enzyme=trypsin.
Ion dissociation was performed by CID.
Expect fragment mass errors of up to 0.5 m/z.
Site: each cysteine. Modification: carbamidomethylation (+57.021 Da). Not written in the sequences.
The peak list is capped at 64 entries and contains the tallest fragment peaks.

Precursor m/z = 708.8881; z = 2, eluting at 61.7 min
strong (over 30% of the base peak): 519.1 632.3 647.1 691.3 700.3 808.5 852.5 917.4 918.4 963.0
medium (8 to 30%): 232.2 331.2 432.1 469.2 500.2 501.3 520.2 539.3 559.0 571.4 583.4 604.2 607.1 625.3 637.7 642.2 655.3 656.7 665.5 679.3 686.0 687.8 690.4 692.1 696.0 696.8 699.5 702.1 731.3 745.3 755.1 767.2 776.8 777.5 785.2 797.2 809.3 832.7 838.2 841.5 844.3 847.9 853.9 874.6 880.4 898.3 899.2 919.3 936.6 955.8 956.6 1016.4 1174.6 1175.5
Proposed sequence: IESAVGEVLSTVGR
Conf.: 0.99
Close rivals: none close
Molecular formula: C60H105N17O22; Precursor error: -0.3 ppm; Share of listed intensity explained: 31%; Backbone bonds with an ion: 9 of 13; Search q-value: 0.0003; Observed mass: 1415.762 Da; Order not shown by the fragments: I1-E2, S3-A4, G6-E7, G13-R14
Fragment assignments: y_2 232.2, y_3 331.2, y_4 432.1, b_5 500.2, y_5 519.1, y_6 632.3, y_7 731.3, b_8-H2O 767.2, b_8 785.2, b_9-H2O 880.4, b_9 898.3, b_9 isotope 899.2, y_9 917.4, y_9 isotope 918.4, y_10 1016.4, y_12 1174.6